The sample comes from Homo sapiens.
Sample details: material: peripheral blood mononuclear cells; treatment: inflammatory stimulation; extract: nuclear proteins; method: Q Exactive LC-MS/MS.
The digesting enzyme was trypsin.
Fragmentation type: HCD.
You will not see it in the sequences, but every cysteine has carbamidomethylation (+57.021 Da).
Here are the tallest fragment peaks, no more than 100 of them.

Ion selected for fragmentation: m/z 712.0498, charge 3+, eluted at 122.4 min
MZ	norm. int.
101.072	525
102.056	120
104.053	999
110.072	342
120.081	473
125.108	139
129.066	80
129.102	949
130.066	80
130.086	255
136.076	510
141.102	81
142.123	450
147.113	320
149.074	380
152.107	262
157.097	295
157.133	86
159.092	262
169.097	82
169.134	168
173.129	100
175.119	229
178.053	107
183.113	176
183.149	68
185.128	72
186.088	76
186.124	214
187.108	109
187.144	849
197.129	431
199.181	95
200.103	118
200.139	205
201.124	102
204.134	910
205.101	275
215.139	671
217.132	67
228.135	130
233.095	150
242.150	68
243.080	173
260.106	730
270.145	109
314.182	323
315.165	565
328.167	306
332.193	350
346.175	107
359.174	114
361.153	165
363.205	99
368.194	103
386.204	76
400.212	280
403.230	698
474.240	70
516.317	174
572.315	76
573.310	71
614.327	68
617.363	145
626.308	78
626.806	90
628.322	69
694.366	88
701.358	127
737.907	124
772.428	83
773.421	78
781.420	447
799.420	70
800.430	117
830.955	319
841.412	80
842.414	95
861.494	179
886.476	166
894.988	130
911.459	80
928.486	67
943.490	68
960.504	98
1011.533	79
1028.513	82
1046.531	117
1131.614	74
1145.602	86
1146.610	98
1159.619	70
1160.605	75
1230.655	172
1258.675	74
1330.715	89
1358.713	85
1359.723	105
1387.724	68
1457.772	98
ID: LTMQVSSLQREPFTIAQGK - very strong, 99%
Mods: none; Calculated mass: 2133.1252 Da; Organism: Homo sapiens
Fragment ions: 101.07 Q immonium | 102.06 E immonium | 104.05 M immonium | 120.08 F immonium | 129.10 y1-H2O | 130.09 y1-NH3 | 147.11 y1 | 157.13 internal IA-CO | 173.13 internal SL-CO | 183.11 internal SL-H2O | 185.13 internal IA | 186.09 internal QG | 186.12 y2-H2O | 187.11 y2-NH3 | 187.14 a2 | 197.13 b2-H2O | 200.10 internal AQ | 200.14 internal QV-CO | 201.12 internal SL | 204.13 y2 | 205.10 internal TM-CO | 215.14 b2 | 228.14 internal QV | 233.10 internal TM | 242.15 internal LQ | 260.11 internal MQ | 314.18 y3-H2O | 315.17 y3-NH3 | 328.17 b3-H2O | 332.19 y3 | 346.18 b3 | 359.17 internal MQV | 361.15 internal TMQ | 386.20 y4-NH3 | 403.23 y4 | 474.24 b4 | 516.32 y5 | 573.31 b5 | 617.36 y6 | 628.32 b11-H2O 2+ | 737.91 y13 2+ | 781.42 y14 2+ | 830.96 y15 2+ | 861.49 y8 | 886.48 y16-NH3 2+ | 894.99 y16 2+ | 960.50 y17 2+ | 1457.77 y13-NH3